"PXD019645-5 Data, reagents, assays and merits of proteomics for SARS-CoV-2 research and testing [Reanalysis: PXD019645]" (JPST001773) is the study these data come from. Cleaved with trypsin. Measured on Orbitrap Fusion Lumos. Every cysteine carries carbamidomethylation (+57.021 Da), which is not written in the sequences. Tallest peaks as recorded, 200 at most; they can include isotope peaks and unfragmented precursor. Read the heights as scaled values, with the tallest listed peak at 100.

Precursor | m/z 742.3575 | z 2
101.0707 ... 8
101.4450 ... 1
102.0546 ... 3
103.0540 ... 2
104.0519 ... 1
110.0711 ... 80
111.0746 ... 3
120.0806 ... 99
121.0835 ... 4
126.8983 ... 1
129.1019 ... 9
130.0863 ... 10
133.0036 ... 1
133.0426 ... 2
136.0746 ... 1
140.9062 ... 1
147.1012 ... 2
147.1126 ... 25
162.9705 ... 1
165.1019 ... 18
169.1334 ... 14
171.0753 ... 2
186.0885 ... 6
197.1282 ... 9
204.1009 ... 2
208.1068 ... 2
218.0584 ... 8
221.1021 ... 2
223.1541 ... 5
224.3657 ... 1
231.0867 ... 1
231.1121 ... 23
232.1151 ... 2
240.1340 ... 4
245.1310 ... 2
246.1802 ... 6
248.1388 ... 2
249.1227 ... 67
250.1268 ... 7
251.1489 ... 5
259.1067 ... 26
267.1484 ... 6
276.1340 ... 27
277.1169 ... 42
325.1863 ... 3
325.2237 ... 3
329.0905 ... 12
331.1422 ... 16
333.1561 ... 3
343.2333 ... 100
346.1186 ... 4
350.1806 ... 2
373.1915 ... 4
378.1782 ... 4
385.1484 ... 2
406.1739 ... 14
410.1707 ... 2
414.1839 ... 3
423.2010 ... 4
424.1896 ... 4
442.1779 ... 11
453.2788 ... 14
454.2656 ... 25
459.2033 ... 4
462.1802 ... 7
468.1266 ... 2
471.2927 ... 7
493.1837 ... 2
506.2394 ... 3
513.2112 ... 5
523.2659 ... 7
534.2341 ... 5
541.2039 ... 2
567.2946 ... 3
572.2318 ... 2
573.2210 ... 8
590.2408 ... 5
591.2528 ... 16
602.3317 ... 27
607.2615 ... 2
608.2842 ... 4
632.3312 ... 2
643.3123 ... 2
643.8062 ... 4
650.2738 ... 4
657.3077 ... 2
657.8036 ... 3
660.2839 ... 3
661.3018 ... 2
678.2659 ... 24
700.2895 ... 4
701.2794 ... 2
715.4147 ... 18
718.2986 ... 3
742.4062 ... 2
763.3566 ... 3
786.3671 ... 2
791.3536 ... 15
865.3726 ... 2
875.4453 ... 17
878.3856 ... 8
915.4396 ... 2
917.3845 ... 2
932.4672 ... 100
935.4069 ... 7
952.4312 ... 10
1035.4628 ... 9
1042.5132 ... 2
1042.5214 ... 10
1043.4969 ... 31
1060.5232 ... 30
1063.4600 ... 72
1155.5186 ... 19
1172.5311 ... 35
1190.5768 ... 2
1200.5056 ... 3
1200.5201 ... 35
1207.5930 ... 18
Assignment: EFFQGCIMQPVK (confidence 99%)
Error: +0.3 ppm
Backbone bonds with an ion: 10 of 11
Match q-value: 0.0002
Precursor neutral mass: 1482.700 Da
Order not fixed by the main ion series: E1-F2
Marked peaks: 101.07 [Q immonium], 102.05 [a1], 104.05 [M immonium], 120.08 [F immonium], 121.08 [F immonium M+1], 129.10 [y1-H2O], 130.09 [y1-NH3], 133.04 [C(cam) immonium], 147.11 [y1], 169.13 [internal-PV-CO], 186.09 [internal-QG], 197.13 [internal-PV], 218.06 [internal-GC], 245.13 [internal-IM], 246.18 [y2], 248.14 [internal-FQ-CO], 249.12 [a2], 250.13 [a2 M+1], 259.11 [b2-H2O], 276.13 [internal-FQ], 277.12 [b2], 325.19 [internal-QPV], 325.22 [y3-H2O], 331.14 [internal-GCI], 333.16 [internal-FQG], 343.23 [y3], 346.12 [internal-QGC], 373.19 [internal-IMQ], 406.17 [b3-H2O], 423.20 [internal-FFQ], 424.19 [b3], 453.28 [y4-H2O], 454.27 [y4-NH3], 459.20 [internal-QGCI], 462.18 [internal-GCIM], 471.29 [y4], 493.18 [internal-FQGC], 534.23 [b4-H2O], 591.25 [b5-H2O], 602.33 [y5], 715.41 [y6], 875.45 [y7], 915.44 [y8-NH3], 932.47 [y8], 1043.50 [y9-NH3], 1060.52 [y9], 1190.58 [y10-NH3], 1207.59 [y10]